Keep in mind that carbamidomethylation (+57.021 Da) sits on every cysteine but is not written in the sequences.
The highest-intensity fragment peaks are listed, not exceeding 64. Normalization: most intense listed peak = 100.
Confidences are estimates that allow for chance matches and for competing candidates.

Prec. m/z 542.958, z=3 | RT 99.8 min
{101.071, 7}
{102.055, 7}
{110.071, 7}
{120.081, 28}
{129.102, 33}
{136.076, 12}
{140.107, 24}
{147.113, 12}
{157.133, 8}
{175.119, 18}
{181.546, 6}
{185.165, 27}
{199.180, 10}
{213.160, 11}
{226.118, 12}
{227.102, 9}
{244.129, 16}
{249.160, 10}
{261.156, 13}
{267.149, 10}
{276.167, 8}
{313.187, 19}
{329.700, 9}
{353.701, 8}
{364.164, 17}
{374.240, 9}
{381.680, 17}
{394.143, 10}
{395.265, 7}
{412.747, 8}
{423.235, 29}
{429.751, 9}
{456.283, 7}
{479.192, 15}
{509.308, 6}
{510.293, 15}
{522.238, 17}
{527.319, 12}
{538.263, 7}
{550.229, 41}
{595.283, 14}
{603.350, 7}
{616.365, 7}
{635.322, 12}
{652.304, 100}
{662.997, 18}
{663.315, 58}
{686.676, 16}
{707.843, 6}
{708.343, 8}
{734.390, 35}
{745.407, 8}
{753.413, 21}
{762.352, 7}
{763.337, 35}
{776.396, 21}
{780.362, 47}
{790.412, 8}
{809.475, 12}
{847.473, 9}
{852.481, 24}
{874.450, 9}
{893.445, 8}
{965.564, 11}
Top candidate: GAK(prop)LTPEEEEILNK
Estimated probability: 35%
Other contenders: other (65%)
Measured neutral mass: 1625.852 Da
Identified fragments:
{101.071, 7} [a2]
{102.055, 7} [imm. E]
{110.071, 7} [n/a]
{120.081, 28} [n/a]
{129.102, 33} [y1-H2O]
{136.076, 12} [n/a]
{140.107, 24} [n/a]
{147.113, 12} [y1]
{157.133, 8} [n/a]
{175.119, 18} [n/a]
{181.546, 6} [n/a]
{185.165, 27} [n/a]
{199.180, 10} [n/a]
{213.160, 11} [n/a]
{226.118, 12} [n/a]
{227.102, 9} [n/a]
{244.129, 16} [y2-NH3]
{249.160, 10} [n/a]
{261.156, 13} [y2]
{267.149, 10} [n/a]
{276.167, 8} [n/a]
{313.187, 19} [b3]
{329.700, 9} [n/a]
{353.701, 8} [n/a]
{364.164, 17} [n/a]
{374.240, 9} [y3]
{381.680, 17} [n/a]
{394.143, 10} [n/a]
{395.265, 7} [n/a]
{412.747, 8} [n/a]
{423.235, 29} [n/a]
{429.751, 9} [n/a]
{456.283, 7} [n/a]
{479.192, 15} [n/a]
{509.308, 6} [b5-H2O]
{510.293, 15} [b5-NH3]
{522.238, 17} [n/a]
{527.319, 12} [b5]
{538.263, 7} [n/a]
{550.229, 41} [n/a]
{595.283, 14} [n/a]
{603.350, 7} [n/a]
{616.365, 7} [y5]
{635.322, 12} [n/a]
{652.304, 100} [n/a]
{662.997, 18} [n/a]
{663.315, 58} [n/a]
{686.676, 16} [n/a]
{707.843, 6} [n/a]
{708.343, 8} [n/a]
{734.390, 35} [n/a]
{745.407, 8} [y6]
{753.413, 21} [b7]
{762.352, 7} [n/a]
{763.337, 35} [n/a]
{776.396, 21} [n/a]
{780.362, 47} [n/a]
{790.412, 8} [n/a]
{809.475, 12} [n/a]
{847.473, 9} [n/a]
{852.481, 24} [n/a]
{874.450, 9} [y7]
{893.445, 8} [n/a]
{965.564, 11} [n/a]

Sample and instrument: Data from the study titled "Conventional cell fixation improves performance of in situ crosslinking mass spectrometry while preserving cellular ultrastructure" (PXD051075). Species listed for the study: Escherichia coli and Homo sapiens. The sample: strain: A549; material: cells; treatment: 4% formaldehyde fixation; dose: 1 mM labeling reagent; time: 30 min labeling; medium: Ham's F-12K with 10% FBS. The proteins were cleaved with trypsin. These are HCD spectra acquired on Orbitrap Eclipse.